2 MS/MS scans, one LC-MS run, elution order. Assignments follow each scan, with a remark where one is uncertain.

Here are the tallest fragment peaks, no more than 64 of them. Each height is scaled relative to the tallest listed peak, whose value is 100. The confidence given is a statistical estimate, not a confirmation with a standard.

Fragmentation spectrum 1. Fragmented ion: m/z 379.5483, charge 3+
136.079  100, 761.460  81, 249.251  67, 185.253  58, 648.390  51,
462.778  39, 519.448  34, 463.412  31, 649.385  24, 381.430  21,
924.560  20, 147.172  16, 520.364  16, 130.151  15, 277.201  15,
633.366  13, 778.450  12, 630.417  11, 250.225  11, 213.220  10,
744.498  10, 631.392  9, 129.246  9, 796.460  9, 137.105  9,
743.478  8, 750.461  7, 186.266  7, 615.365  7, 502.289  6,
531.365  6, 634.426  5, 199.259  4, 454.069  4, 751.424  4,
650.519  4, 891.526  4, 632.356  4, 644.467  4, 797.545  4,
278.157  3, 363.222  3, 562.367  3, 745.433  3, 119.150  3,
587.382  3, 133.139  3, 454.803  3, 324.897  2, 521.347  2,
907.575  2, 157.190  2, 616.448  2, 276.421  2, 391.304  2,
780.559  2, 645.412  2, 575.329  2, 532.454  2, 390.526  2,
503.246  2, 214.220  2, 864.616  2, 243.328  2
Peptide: VLYLERSEK (low)
Peak identities: none

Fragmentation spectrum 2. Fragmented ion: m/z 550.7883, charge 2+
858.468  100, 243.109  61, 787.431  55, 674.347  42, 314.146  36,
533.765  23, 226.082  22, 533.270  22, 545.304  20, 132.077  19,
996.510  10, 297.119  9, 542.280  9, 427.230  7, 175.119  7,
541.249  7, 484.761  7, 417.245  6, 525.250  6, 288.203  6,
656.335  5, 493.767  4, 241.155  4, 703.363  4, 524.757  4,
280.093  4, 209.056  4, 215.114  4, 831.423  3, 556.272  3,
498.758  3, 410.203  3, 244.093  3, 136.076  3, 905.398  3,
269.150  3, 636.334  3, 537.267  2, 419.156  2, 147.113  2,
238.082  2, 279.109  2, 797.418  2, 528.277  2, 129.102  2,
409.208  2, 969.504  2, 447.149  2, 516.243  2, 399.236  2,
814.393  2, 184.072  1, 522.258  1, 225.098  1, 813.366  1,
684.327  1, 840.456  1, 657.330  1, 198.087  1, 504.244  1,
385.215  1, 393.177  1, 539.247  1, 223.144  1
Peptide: NQALEQELR (very high)
Precursor error: -0.1 ppm
Share of listed intensity explained: 73%
Peak identities: 858.468 y7+, 243.109 b2+, 787.431 y6+, 674.347 y5+, 314.146 b3+, 226.082 b2-NH3+, 545.304 y4+, 297.119 b3-NH3+, 542.280 p-NH3++, 427.230 b4+, 175.119 y1+, 484.761 y8-H2O++, 417.245 y3+, 288.203 y2+, 656.335 y5-H2O+, 493.767 y8++, 215.114 a2+, 556.272 b5+, 410.203 b4-NH3+, 528.277 y4-NH3+, 969.504 y8-NH3+, 399.236 y3-H2O+, 225.098 b2-H2O+, 813.366 b7+, 684.327 b6+, 840.456 y7-H2O+, 385.215 y6-H2O++, 539.247 b5-NH3+

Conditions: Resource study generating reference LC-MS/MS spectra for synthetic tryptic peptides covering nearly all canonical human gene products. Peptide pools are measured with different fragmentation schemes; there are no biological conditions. Tandem mass spectra were obtained by HCD. Source: synthetic peptides.